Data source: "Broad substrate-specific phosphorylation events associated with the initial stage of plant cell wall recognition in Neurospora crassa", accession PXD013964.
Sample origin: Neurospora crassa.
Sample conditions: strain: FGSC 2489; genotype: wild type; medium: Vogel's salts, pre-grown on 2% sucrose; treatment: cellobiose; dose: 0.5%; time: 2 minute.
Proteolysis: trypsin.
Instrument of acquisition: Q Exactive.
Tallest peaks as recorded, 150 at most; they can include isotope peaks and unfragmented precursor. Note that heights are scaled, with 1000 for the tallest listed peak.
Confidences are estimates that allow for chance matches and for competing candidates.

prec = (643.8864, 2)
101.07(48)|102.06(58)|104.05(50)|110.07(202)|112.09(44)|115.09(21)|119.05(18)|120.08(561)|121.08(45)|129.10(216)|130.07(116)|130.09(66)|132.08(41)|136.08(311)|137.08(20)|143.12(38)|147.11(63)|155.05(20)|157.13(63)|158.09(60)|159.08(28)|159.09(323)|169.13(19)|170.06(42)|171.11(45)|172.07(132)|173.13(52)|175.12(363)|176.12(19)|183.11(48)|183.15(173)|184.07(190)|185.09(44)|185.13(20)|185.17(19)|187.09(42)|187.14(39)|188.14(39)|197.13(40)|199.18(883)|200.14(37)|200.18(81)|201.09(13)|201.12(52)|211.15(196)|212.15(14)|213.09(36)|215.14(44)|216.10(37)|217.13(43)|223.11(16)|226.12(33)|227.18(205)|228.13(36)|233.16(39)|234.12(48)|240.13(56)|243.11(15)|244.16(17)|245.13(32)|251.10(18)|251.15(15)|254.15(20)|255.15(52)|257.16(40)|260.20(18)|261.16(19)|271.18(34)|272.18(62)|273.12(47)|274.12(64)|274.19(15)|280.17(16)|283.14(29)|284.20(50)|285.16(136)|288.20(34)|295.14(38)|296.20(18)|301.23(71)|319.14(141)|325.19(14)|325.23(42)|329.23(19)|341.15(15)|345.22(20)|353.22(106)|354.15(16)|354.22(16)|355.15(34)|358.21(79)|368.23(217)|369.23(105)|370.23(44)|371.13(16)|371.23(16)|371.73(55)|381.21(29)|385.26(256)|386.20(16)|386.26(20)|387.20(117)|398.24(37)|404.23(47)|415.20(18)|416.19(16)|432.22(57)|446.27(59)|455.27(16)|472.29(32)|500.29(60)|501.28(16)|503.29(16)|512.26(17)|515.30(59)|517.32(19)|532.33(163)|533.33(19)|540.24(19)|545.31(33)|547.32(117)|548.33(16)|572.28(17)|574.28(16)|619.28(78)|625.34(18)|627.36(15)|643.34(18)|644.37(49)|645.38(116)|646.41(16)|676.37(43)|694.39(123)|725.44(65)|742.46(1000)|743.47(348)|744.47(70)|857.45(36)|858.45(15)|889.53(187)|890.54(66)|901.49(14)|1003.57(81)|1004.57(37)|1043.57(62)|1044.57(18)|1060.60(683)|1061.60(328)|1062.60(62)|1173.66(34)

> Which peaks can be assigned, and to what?
R-NH3 immonium = 112.09; F immonium = 120.08; F immonium iso1 = 121.08; int IG-CO = 143.12; y1-NH3 = 158.09; int IG = 171.11; int GN = 172.07; y1 = 175.12; y1 iso1 = 176.12; int PL-CO = 183.15; a2 = 199.18; a2 iso1 = 200.18; int PL = 211.15; int PL iso1 = 212.15; int FP-CO = 217.13; b2 = 227.18; int LF-CO = 233.16; int FP = 245.13; int LF = 261.16; y2-NH3 = 271.18; b3 = 284.20; int IGN = 285.16; y2 = 288.20; int GNF = 319.14; int FPL = 358.21; y3-NH3 = 368.23; y6++ = 371.73; b4-NH3 = 381.21; y3 = 385.26; b4 = 398.24; int GNFP = 416.19; int IGNF = 432.22; int PLFP = 455.27; y4-NH3 = 515.30; a5 = 517.32; y4 = 532.33; y4 iso1 = 533.33; b5 = 545.31; b6-NH3 = 625.34; y6-NH3 = 725.44; y6 = 742.46; y6 iso1 = 743.47; y6 iso2 = 744.47; y7 = 889.53; y7 iso1 = 890.54; y8 = 1003.57; y9-NH3 = 1043.57; y9-NH3 iso1 = 1044.57; y9 = 1060.60; y9 iso1 = 1061.60; y9 iso2 = 1062.60

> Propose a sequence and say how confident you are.
LIGNFPLFPLR
Confidence: confident, 99%

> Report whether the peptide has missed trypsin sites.
None present.

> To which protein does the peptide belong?
Actin-related protein 2/3 complex subunit 3 (NCU09572, Q7S4M8), residues 16 to 26.

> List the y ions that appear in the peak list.
y1, y2, y3, y4, y6, y7, y8 and y9.